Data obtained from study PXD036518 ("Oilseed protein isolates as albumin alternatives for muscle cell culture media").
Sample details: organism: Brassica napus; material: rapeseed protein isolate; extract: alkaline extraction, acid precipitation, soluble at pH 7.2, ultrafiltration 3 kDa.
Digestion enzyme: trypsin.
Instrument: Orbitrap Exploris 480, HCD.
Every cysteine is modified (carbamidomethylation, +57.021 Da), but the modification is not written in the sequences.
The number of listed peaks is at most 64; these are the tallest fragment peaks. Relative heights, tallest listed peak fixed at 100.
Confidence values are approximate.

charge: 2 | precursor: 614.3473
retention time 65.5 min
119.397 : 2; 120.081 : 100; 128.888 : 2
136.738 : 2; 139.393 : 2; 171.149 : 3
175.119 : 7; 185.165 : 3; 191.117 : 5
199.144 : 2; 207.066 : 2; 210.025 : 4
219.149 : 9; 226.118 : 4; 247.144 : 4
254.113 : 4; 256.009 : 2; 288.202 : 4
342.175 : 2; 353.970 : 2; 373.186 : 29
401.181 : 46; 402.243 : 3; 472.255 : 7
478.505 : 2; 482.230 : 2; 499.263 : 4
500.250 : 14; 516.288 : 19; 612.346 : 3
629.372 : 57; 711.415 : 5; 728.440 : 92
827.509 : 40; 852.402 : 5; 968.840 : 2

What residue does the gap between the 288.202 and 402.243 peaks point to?
They sit 114.041 apart, and that matches asparagine (N) (residue mass 114.043).

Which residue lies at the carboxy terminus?
It is arginine (R).

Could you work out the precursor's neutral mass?
Result 1226.680 Da; calc: (m/z − 1.00728) × 2.

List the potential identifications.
{"[-17.0265]-QAAFVVINNLR": "99%"}

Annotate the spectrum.
  120.081 immonium F
  728.440 y6
  629.372 y5
  401.181 b4
  827.509 y7
  373.186 a4
  516.288 y4
  500.250 b5
  219.149 internal-FV-CO
  175.119 y1
  472.255 a5
  711.415 y6-NH3
  247.144 internal-FV
  499.263 y4-NH3
  288.202 y2
  254.113 b3
  226.118 a3
  402.243 y3
  612.346 y5-NH3
  171.149 internal-VV-CO
  342.175 internal-INN
  199.144 internal-VV

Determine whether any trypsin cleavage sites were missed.
None.

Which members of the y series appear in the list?
y1, y2, y3, y4, y5, y6 and y7.

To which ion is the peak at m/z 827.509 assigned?
m/z 827.509, ion y7, the last 7 residues (VVINNLR), charge 1+.